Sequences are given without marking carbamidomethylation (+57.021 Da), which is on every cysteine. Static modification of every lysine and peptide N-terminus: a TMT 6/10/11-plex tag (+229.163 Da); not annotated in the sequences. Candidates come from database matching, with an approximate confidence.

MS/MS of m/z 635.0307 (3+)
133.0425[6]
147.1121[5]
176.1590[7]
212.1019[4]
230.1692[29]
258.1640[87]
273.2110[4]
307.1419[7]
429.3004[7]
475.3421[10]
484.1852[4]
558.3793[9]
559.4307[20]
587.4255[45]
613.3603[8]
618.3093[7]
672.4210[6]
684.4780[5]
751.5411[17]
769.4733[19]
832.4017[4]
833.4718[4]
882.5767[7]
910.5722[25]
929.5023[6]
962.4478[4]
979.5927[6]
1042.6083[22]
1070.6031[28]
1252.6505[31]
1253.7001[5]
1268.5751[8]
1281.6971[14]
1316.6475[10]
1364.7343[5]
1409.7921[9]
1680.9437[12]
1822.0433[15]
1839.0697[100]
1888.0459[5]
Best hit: KPPECPNM(ox)VK (99%)
PTMs: oxidation on M8
Share of listed intensity explained: 49%
Bond coverage: 6 of 9
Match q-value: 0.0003
Protein: Uncharacterized protein (NEMVEDRAFT_v1g204742, A7S046)
Position in protein: 27-36
Precursor neutral mass: 1902.070 Da
Peaks accounted for:
y2	475.34
y5	833.47
y9	1316.65
b1	587.43
b2	684.48
b4	910.57
b5	1070.60
b7	1281.70
y3-64	558.38
y4-64	672.42
y5-64	769.47
y6-64	929.50
y9-64	1252.65
b8-64	1364.73
a1	559.43
a4	882.58
a5	1042.61
a7	1253.70
PPEC internal	484.19
immonium C(cam)	133.04
intact tag	230.17

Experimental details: Species sampled: Nematostella vectensis. The sample: material: decellularized mesoglea (extracellular matrix). Digestion protease: trypsin. Spectrometer: Q Exactive.